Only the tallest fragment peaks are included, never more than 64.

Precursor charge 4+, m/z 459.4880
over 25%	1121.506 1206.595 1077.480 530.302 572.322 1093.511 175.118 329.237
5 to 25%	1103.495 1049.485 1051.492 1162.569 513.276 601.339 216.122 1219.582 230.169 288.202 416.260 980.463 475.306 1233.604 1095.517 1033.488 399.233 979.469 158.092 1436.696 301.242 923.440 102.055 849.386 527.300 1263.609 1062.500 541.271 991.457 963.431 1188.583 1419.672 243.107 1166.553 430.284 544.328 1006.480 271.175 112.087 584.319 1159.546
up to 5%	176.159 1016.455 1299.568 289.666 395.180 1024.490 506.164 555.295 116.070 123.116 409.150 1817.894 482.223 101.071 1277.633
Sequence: no confident match
Observed mass: 1833.923 Da

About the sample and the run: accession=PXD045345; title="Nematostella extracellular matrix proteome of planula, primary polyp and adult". Sample species: Nematostella vectensis. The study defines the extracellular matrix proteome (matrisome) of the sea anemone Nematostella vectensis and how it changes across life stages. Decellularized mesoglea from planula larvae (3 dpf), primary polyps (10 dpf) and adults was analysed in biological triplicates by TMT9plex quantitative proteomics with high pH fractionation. Sample details: material: decellularized mesoglea (extracellular matrix). Proteins were cut into peptides with trypsin. The instrument in this experiment was Q Exactive.